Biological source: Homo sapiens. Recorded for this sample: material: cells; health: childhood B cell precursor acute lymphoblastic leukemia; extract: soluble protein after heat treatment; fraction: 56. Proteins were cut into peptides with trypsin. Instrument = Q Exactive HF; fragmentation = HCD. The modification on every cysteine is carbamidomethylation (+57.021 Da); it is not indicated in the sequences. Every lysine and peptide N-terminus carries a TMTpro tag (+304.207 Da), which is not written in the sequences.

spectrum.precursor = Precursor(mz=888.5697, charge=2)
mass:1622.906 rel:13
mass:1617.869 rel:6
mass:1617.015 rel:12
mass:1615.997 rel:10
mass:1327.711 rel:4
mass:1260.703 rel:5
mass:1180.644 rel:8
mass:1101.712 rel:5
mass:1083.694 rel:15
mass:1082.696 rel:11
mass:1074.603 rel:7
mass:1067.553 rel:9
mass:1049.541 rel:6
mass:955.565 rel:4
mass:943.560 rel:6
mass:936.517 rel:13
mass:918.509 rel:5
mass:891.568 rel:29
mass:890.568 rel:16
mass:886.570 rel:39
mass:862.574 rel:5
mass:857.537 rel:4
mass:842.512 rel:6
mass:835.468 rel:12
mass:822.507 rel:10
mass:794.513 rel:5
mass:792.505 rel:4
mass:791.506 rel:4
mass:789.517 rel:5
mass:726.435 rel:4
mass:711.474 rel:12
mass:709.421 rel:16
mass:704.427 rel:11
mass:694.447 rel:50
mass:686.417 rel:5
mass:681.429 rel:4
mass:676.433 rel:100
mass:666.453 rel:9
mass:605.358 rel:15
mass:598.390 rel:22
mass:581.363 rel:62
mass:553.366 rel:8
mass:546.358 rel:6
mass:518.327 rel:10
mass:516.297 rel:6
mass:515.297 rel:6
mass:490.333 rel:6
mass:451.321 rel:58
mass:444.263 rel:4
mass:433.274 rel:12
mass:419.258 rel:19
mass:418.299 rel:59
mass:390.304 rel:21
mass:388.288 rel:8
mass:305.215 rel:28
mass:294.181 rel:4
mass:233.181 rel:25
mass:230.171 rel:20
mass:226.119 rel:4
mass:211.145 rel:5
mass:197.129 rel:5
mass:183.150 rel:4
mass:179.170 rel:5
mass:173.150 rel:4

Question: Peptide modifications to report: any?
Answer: No, none to report.

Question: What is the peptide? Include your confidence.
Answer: LYLPVPLPQK
Estimated confidence: confident, 99%
Alternatives: none

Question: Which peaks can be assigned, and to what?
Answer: internal LP-CO at 183.15 | internal PV at 197.13 | internal LP at 211.15 | internal PQ at 226.12 | internal PVP at 294.18 | tag ion at 305.22 | a1 at 390.30 | b1 at 418.30 | y1 at 451.32 | a2 at 553.37 | b2 at 581.36 | y8++ at 598.39 | a3 at 666.45 | y3 at 676.43 | b3 at 694.45 | y4 at 789.52 | b4 at 791.51 | a5 at 862.57 | y5 at 886.57 | b5 at 890.57 | y7 at 1082.70 | y7 iso1 at 1083.69

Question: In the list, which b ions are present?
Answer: b1, b2, b3, b4 and b5.